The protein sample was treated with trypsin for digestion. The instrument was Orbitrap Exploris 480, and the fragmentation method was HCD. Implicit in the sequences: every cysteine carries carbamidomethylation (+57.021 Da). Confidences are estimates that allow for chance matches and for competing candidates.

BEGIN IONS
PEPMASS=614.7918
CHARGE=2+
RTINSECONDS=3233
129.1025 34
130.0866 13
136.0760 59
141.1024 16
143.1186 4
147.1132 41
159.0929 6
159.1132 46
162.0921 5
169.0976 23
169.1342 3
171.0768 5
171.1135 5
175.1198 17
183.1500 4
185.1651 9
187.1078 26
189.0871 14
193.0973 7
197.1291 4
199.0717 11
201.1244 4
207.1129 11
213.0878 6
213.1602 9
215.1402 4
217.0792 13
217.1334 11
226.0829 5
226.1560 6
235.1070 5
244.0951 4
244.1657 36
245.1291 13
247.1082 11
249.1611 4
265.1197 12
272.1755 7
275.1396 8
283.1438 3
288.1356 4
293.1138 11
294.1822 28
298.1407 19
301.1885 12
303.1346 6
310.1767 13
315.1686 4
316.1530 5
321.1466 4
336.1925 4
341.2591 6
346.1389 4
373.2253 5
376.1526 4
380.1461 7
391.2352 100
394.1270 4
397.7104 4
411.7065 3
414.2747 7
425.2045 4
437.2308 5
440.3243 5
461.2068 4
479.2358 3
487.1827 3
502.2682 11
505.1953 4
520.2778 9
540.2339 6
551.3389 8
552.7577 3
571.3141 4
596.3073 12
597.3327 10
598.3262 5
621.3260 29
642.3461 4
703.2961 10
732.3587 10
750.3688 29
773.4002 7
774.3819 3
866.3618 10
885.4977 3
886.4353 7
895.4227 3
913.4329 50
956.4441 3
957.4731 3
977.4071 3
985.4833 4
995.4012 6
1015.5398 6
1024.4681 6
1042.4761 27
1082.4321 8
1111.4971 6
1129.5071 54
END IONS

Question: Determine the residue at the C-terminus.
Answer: It is lysine (K).

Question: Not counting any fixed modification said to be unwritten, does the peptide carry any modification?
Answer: None.

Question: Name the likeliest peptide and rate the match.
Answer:
* VSEYETEPFK (99%)

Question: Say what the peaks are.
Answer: 129.1025: y1-H2O | 130.0866: y1-NH3 | 136.0760: Imm-Y | 147.1132: y1 | 159.1132: a2 | 169.0976: b2-H2O | 187.1078: b2 | 217.1334: PF-CO internal | 245.1291: PF internal | 265.1197: EY-CO internal | 293.1138: EY internal | 294.1822: y2 | 298.1407: b3-H2O | 316.1530: b3 | 373.2253: y3-H2O | 380.1461: SEY internal | 391.2352: y3 | 461.2068: b4-H2O | 502.2682: y4-H2O | 520.2778: y4 | 621.3260: y5 | 732.3587: y6-H2O | 750.3688: y6 | 895.4227: y7-H2O | 913.4329: y7 | 1024.4681: y8-H2O | 1042.4761: y8 | 1111.4971: y9-H2O | 1129.5071: y9

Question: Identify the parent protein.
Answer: Fibronectin type-III domain-containing protein (A0A8R2M884), residues 73 to 82 (shared; other genes: 1).

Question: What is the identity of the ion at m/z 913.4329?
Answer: The peak at m/z 913.4329 belongs to y7, i.e. the last 7 residues (YETEPFK), charge 1+.

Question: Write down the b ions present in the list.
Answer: b2 and b3.

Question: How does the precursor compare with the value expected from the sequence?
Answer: m/z calculated: 614.7902. Resulting error: +2.5 ppm.